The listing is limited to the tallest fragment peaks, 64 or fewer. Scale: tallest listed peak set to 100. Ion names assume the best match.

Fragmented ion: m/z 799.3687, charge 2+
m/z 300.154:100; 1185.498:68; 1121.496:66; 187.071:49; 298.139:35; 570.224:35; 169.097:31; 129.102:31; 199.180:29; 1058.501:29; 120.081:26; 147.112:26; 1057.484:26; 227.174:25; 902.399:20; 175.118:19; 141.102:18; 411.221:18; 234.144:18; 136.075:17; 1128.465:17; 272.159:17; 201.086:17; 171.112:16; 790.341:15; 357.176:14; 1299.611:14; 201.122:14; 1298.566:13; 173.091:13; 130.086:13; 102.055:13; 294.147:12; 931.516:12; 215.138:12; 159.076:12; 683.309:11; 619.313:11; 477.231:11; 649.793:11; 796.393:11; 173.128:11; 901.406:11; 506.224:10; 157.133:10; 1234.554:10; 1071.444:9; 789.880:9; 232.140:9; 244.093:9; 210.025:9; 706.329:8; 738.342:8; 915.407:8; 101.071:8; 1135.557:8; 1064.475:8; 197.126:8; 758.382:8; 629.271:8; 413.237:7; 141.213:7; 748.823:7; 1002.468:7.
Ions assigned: {"147.112": "y1", "294.147": "y2", "570.224": "y4", "683.309": "y5", "796.393": "y6", "1071.444": "y8", "1128.465": "y9", "1185.498": "y10", "1298.566": "y11", "649.793": "y11 2+", "706.329": "y12 2+", "187.071": "b2", "300.154": "b3", "413.237": "b4", "915.407": "b9", "129.102": "y1-H2O", "130.086": "y1-NH3", "506.224": "y4-CH4SO", "619.313": "y5-CH4SO", "1064.475": "y9-CH4SO", "1121.496": "y10-CH4SO", "159.076": "a2", "272.159": "a3", "102.055": "imm E"}
Peptide: GELLGGC[Carbamidomethyl]DIIM[Oxidation]EM[Oxidation]K - 99%
Formula: C65H112N16O24S3
Mass error: +1.9 ppm
Explained intensity: 49%
Bond coverage: 10 of 13
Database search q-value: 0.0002
Protein's organism: Marchantia polymorpha
Observed mass: 1596.723 Da
Order not shown by the fragments: G1-E2, C7-D8, M11-E12

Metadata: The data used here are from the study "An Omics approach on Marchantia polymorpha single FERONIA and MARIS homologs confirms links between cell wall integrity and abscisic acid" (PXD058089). The specimen is from Marchantia polymorpha. Recorded for this sample: run type: fraction series; material: thallus with rhizoids; pooled conditions: Tak-1, Tak-2, Mpfer-1, Mpmri-1; extract: strong cation exchange fractionation; fraction: SCX fraction 6. Proteolysis was carried out with trypsin. The mass spectrometer used was Q Exactive Plus, with HCD as the fragmentation method.